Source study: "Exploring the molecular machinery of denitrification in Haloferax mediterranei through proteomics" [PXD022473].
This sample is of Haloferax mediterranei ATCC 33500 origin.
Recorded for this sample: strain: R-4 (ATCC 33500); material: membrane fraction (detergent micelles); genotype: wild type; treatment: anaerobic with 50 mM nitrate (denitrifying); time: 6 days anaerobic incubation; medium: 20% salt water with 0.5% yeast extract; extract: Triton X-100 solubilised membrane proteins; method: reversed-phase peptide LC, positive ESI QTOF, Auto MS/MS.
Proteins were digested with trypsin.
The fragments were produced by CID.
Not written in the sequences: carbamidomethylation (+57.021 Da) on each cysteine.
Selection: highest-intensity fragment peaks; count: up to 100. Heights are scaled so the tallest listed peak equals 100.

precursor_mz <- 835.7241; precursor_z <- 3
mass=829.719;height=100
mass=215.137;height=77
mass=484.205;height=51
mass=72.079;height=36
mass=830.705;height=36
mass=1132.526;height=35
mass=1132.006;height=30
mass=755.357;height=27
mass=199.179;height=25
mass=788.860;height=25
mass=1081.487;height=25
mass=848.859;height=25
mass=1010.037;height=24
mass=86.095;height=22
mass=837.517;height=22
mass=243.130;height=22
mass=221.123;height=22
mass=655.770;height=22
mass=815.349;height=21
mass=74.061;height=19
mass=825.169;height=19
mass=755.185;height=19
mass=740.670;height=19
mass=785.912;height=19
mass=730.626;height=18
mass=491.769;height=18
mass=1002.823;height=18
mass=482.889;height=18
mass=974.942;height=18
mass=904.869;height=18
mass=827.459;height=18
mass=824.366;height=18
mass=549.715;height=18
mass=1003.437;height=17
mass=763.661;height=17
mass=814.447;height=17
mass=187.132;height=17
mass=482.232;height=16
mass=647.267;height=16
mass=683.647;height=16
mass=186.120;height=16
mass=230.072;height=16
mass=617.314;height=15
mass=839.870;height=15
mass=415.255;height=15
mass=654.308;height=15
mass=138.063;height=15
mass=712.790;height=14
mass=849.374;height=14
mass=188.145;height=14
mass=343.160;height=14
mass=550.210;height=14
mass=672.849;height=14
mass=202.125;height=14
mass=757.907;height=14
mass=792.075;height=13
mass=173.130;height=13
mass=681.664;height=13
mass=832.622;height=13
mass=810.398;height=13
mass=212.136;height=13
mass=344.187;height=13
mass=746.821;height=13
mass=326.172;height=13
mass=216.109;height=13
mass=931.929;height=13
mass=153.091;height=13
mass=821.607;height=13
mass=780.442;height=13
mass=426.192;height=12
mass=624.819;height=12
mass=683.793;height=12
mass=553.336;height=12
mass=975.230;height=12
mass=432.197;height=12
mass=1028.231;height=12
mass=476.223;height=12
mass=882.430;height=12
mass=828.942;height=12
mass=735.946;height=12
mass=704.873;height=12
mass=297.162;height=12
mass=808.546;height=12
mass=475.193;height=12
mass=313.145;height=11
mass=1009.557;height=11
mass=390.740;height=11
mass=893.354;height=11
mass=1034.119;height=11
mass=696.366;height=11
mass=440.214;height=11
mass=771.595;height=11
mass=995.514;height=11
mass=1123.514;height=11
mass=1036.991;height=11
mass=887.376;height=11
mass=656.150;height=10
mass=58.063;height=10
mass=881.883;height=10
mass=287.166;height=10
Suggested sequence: EITGGVSVADMPDLSGELTLYSGR and a calcium ion in place of two protons (+37.947 Da), position not fixed by the fragments (confidence 0.35)
Measured neutral mass: 2504.150 Da
Ions assigned:
ion	m/z
immonium V	72.079
immonium T	74.061
immonium L/I	86.095
a2	215.137
b2	243.130
b3-H2O	326.172
b3	344.187
b5-H2O	440.214
y4	482.232
y6	696.366
b9	814.447
precursor-H2O(3+)	829.719
y16(2+)	881.883
y18(2+)	974.942
y9	995.514
y21(2+)	1081.487
y22-NH3(2+)	1123.514
y22(2+)	1132.006